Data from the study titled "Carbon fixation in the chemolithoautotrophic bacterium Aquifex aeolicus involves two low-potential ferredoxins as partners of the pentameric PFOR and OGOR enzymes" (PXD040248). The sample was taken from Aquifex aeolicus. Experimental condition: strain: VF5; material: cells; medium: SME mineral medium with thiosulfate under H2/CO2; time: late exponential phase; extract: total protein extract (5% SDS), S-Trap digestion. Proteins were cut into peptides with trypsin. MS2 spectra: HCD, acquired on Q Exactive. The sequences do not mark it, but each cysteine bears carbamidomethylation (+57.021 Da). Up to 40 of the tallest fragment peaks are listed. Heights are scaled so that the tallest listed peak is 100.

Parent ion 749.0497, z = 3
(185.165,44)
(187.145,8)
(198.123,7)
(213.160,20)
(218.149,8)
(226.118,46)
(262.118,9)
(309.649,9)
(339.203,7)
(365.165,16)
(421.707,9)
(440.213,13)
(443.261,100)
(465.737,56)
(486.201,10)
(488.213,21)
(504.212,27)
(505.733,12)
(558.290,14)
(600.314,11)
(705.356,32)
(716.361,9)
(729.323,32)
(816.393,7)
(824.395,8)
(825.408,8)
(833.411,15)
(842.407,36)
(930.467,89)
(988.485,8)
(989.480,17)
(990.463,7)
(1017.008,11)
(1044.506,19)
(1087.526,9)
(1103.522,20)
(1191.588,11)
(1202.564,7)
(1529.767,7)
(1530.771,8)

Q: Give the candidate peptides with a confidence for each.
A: VLPGTTM[Oxidation]PQLFNPQFDPQAK (confidence 98%)

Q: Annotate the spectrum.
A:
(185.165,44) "a2"
(187.145,8) "?"
(198.123,7) "int PQ-28"
(213.160,20) "b2"
(218.149,8) "y2"
(226.118,46) "int PQ"
(262.118,9) "int FN"
(309.649,9) "?"
(339.203,7) "int PQL"
(365.165,16) "?"
(421.707,9) "?"
(440.213,13) "?"
(443.261,100) "y4"
(465.737,56) "y8^2"
(486.201,10) "?"
(488.213,21) "int PQFD"
(504.212,27) "int PGTTM[Oxidation]"
(505.733,12) "?"
(558.290,14) "y5"
(600.314,11) "int PQLFN"
(705.356,32) "y6"
(716.361,9) "b7"
(729.323,32) "?"
(816.393,7) "y7-17"
(824.395,8) "?"
(825.408,8) "?"
(833.411,15) "y7"
(842.407,36) "?"
(930.467,89) "y8"
(988.485,8) "?"
(989.480,17) "?"
(990.463,7) "?"
(1017.008,11) "y18^2"
(1044.506,19) "y9"
(1087.526,9) "?"
(1103.522,20) "?"
(1191.588,11) "y10"
(1202.564,7) "?"
(1529.767,7) "y13"
(1530.771,8) "y13 M+1"